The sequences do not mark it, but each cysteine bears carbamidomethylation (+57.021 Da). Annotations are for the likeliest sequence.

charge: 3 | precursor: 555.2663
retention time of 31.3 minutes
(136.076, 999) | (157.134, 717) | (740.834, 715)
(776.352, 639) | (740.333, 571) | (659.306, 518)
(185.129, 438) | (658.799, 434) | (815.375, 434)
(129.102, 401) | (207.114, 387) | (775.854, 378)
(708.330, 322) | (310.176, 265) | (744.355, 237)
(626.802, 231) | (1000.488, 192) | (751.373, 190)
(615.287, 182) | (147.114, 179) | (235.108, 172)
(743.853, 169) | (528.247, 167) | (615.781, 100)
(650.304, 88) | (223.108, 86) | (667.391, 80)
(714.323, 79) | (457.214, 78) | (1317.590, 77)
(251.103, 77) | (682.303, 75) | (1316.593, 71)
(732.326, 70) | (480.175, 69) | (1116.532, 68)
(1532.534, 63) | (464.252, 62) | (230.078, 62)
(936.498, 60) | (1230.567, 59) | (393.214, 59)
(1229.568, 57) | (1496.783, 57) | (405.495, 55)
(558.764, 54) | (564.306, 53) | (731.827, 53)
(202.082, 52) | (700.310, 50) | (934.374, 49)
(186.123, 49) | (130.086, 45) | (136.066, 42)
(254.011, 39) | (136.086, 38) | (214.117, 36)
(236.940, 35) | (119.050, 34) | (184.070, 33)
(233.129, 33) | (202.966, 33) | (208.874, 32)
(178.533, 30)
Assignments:
147.114: y1 +K
310.176: y2 +Y
457.214: y3 +M[+15.9949]
528.247: y4 +A
714.323: y5 +W
815.375: y6 +T
1000.488: y8 +GK
1229.568: y10 +ND
615.287: y10^2+
1316.593: y11 +S
658.799: y11^2+
740.333: y12^2+ +Y
775.854: y13^2+ +A
185.129: b2 +IA
129.102: y1-18
130.086: y1-17
393.214: y3-64
464.252: y4-64
751.373: y6-64
936.498: y8-64
626.802: y11-64^2+
708.330: y12-64^2+
731.827: y12-17^2+
743.853: y13-64^2+
157.134: a2
184.070: internal SN-18
186.123: internal GK
202.082: internal SN
207.114: internal AY-28
223.108: internal YS-28
230.078: internal ND
235.108: internal AY
251.103: internal YS
480.175: internal YSND
136.076: immonium Y
659.306: y11^2+ isotope
732.326: y12-17^2+ isotope
740.834: y12^2+ isotope
744.355: y13-64^2+ isotope
776.352: y13^2+ isotope
1230.567: y10 isotope
1317.590: y11 isotope
Proposed sequence: IAYSNDGKTWAM[+15.9949]YK
Certainty: almost certain, 99%
Modifications: oxidation on M12
Chemical formula: C75H110N18O23S
Precursor error: +3.5 ppm
Protein match: EGF-like repeat and discoidin I-like domain-containing protein 3 (EDIL3, O43854)
Protein positions: 248-261
Organism: Homo sapiens
Stretches of unproven order: N5-D6, G7-K8

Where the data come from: organism=Homo sapiens. Protease: trypsin. Tandem mass spectra were obtained by HCD.